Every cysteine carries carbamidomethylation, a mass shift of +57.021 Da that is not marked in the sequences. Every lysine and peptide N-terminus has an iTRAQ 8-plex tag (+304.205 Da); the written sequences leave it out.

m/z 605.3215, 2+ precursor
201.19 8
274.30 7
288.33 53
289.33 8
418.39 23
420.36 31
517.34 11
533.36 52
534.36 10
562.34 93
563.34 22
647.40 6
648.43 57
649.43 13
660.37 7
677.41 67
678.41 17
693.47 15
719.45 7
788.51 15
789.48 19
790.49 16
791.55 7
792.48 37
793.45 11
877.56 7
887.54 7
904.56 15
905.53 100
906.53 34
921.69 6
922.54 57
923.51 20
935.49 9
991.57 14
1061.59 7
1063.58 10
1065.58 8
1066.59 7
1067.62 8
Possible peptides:
1) LDDTQASR - 98%
Modified residues: only the fixed ones; Molecular formula: C42[13C]7H84N15[15N]O19; Calculated monoisotopic mass: 1208.6304 Da; Error: -1.6 ppm; Explained intensity: 45%; Cleavages seen: 4 of 7; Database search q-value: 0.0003
Ions assigned: y5+ = 562.34 | y6+ = 677.41 | y7+ = 792.48 | b1+ = 418.39 | b2+ = 533.36 | b3+ = 648.43 | b5+ = 877.56 | y6-NH3+ = 660.37 | b2+ M+1 = 534.36 | y5+ M+1 = 563.34 | b3+ M+1 = 649.43 | y6+ M+1 = 678.41 | y7+ M+1 = 793.45

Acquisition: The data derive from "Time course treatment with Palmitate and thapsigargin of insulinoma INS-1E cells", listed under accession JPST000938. This one is from Rattus rattus. Proteins were cut into peptides with trypsin. Note that the data were acquired on LTQ Orbitrap Velos with CID fragmentation. Expect fragment mass errors of up to 0.5 m/z.